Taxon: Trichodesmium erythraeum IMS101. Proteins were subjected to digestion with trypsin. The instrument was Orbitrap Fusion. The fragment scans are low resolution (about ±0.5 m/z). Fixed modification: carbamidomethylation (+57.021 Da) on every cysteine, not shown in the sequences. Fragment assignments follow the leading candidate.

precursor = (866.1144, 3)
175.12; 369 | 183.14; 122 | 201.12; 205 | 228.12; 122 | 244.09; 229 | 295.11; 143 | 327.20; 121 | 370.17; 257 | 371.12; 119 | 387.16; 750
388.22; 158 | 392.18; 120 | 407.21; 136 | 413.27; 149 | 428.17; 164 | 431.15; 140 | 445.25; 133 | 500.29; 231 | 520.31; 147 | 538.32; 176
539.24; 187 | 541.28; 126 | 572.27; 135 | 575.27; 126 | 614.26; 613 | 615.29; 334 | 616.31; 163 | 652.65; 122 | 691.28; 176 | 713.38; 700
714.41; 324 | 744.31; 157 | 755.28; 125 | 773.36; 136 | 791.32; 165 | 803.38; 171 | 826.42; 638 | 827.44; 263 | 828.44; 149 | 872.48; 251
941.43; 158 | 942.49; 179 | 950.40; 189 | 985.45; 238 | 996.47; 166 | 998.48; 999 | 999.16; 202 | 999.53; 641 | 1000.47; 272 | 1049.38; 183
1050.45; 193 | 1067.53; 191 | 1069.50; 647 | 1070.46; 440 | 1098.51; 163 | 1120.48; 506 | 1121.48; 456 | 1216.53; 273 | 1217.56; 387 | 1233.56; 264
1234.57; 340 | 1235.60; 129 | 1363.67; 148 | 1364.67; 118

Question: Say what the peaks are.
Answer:
ion	m/z
y1 +R	175.12
y3 +PD	387.16
y4 +I	500.29
y5 +N	614.26
y6 +V	713.38
y7 +L	826.42
y8 +D	941.43
y9 +G	998.48
y10 +A	1069.50
y11 +F	1216.53
y12 +F	1363.67
b2 +VT	201.12
b4 +ET	431.15
b10	1120.48
b11 +I	1233.56
b12(2+) +F	691.28
b17(2+)	942.49
y3-NH3	370.17
b2-H2O	183.14
b7-H2O	803.38
b9 or b19(2+)	1049.38
y3+i	388.22
y6+i	714.41
y7+i	827.44
y10+i	1070.46
y12+i	1364.67

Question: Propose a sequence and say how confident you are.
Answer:
1) VTETFDKLDAIFFAGDLVNIPDR 99%

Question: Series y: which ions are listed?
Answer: y1, y3, y4, y5, y6, y7, y8, y9, y10, y11 and y12.

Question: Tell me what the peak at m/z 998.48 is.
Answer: m/z 998.48 is y9: the last 9 residues (GDLVNIPDR), charge 1+.

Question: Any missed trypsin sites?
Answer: The number of missed sites is 1: after K7.

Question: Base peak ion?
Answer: The peak at m/z 998.48 belongs to y9, i.e. the last 9 residues (GDLVNIPDR), charge 1+.